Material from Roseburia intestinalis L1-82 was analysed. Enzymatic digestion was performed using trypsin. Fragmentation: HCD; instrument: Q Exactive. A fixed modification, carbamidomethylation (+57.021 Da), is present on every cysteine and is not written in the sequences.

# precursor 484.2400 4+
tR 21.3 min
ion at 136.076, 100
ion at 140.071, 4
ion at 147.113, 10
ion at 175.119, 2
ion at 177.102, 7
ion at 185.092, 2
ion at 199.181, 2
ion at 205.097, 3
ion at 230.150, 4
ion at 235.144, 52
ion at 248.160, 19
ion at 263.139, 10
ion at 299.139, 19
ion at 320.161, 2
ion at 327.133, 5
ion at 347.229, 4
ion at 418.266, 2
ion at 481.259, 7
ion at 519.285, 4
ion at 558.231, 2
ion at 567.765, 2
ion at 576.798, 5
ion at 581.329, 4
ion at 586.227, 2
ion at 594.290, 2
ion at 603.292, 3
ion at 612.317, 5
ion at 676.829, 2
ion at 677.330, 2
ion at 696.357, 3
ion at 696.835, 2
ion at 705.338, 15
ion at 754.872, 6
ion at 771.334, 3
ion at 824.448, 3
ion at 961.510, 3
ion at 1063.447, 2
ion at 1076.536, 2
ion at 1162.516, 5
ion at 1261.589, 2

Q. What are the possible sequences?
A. VYYVGFEDHKDYAVTK
Confidence: 99%

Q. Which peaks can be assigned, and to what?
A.
  147.113 y1
  248.160 y2
  347.229 y3
  418.266 y4
  581.329 y5
  696.357 y6
  824.448 y7
  961.510 y8
  481.259 y8^2+
  1076.536 y9
  603.292 y10^2+
  676.829 y11^2+
  705.338 y12^2+
  754.872 y13^2+
  263.139 b2
  230.150 y2-H2O
  594.290 y10-H2O^2+
  235.144 a2
  177.102 int GF-CO
  205.097 int GF
  299.139 int YY-CO
  320.161 int YVG
  327.133 int YY
  136.076 immonium Y
  677.330 y11^2+ isotope